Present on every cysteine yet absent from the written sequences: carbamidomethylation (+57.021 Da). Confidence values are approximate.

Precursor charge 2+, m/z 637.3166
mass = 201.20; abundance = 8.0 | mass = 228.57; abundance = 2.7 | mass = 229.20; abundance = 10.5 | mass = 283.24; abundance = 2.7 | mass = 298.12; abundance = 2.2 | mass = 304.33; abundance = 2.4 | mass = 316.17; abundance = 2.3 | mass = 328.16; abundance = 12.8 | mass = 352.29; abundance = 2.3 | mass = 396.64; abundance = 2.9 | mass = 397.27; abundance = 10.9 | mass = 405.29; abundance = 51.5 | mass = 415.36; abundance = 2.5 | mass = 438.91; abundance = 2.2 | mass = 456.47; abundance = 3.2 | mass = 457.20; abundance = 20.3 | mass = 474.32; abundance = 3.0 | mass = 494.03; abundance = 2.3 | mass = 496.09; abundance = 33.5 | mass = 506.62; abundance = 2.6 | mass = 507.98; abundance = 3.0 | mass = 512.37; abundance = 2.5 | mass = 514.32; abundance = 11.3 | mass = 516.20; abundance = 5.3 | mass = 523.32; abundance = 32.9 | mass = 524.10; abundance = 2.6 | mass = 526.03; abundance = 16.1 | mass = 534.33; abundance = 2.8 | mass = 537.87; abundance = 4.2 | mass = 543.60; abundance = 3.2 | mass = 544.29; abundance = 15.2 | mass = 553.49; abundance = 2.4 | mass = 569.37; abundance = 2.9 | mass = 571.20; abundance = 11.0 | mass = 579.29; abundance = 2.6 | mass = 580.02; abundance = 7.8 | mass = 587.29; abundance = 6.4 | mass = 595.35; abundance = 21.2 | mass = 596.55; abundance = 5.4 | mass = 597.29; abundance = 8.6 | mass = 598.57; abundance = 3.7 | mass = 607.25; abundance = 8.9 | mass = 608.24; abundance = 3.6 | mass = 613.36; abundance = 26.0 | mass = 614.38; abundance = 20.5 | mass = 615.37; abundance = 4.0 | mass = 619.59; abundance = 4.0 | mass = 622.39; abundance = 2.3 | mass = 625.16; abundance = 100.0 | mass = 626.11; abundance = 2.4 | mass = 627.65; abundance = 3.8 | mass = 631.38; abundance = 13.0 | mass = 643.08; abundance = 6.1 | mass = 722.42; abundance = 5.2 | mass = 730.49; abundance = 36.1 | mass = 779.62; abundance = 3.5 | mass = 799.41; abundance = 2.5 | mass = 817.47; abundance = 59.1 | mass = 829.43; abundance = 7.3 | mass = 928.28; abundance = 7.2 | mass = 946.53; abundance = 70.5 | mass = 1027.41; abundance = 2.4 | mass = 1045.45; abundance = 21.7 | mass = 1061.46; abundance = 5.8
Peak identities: 946.53 -> y8, 817.47 -> y7, 405.29 -> y3, 730.49 -> y6, 523.32 -> y9^2, 613.36 -> y5-H2O, 1045.45 -> y9, 457.20 -> b4, 544.29 -> b5, 631.38 -> y5, 328.16 -> b3, 514.32 -> y9-H2O^2, 229.20 -> b2, 201.20 -> a2, 580.02 -> y10^2, 722.42 -> b7-H2O, 534.33 -> y4, 799.41 -> y7-H2O, 304.33 -> y2, 316.17 -> y5^2
Best hit: DIVESVPETER - 99%
Chemical formula: C53H88N14O22 | Theoretical neutral mass: 1272.6198 Da | Precursor mass error: -0.9 ppm | Bonds covered: 9 of 10 | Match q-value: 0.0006

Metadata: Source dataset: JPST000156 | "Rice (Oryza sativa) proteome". Organism(s): Oryza sativa. Protease: trypsin. MS used: LTQ Orbitrap. Fragments were measured at unit resolution, so match them within 0.5 m/z.